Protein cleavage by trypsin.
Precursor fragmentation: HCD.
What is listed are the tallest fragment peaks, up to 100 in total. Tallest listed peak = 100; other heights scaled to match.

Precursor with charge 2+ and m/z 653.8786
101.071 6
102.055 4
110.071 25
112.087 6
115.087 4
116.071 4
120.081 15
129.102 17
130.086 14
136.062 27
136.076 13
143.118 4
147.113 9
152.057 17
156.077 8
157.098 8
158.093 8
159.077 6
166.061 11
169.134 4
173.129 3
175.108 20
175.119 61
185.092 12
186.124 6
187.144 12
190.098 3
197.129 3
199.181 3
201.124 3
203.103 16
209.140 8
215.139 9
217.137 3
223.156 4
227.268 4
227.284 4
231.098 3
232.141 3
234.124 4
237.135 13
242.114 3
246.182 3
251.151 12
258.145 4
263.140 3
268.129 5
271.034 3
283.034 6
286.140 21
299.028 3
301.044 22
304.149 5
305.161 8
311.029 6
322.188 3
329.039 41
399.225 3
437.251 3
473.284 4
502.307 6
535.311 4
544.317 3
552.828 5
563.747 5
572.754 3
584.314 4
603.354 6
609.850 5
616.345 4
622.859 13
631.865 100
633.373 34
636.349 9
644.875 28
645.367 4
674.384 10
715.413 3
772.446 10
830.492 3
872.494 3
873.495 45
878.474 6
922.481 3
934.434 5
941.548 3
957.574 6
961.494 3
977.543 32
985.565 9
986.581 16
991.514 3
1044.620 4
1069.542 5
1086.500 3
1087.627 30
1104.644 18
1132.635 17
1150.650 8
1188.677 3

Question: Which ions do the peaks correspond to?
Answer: 175.12: y1; 322.19: y2; 633.37: y5; 502.31: y8^2; 1104.64: y9; 552.83: y9^2; 603.35: y10^2; 203.10: b2; 304.15: b3; 674.38: b6; 985.57: b9; 1132.64: b10; 158.09: y1-NH3; 305.16: y2-NH3; 616.35: y5-NH3; 772.45: y6-NH3; 873.50: y7-NH3; 437.25: y7-NH3^2; 986.58: y8-NH3; 1087.63: y9-NH3; 544.32: y9-NH3^2; 1188.68: y10-NH3; 185.09: b2-H2O; 286.14: b3-H2O; 399.23: b4-H2O; 175.11: a2; 957.57: a9; 644.88: precursor-H2O^2; 645.37: precursor-NH3^2; 187.14: internal-TI-CO; 197.13: internal-TI-H2O; 215.14: internal-TI; 112.09: immonium R-NH3; 120.08: immonium F

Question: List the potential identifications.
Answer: TTTITRPTLFR (prob. 99%)